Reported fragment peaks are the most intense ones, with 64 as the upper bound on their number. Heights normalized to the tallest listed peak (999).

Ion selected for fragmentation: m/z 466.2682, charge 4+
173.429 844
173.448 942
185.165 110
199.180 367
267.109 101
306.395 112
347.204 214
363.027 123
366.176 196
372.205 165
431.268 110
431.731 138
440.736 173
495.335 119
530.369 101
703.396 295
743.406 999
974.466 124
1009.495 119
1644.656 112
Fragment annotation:
m/z 347.204: y3
m/z 743.406: y7
m/z 372.205: y7++
m/z 440.736: y8++
m/z 431.731: y8-H2O++
m/z 495.335: b5-H2O
m/z 366.176: internal VEH
Putative IDs: {"KIGITQLVEHPALDATR": "high"}
Chemical formula: C82H140N24O25; Error: +0.8 ppm; Explained intensity: 37%; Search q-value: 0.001; Protein match: ABC-type transport system, sugar-family extracellular solute-binding protein (CD630_08730, Q18A65); Protein's organism: Clostridioides difficile; Neutral mass: 1861.044 Da; Residues whose order the peaks leave open: K1-E9, P11-D14, A15-R17

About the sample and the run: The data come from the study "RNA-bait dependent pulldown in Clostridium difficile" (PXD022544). Sample: Clostridioides difficile 630. Experimental condition: strain: 630; material: cell lysate; extract: RNA-bait pull-down eluate (streptavidin beads). Protein cleavage by trypsin. The measurements used Orbitrap Fusion as the mass spectrometer and HCD for fragmentation.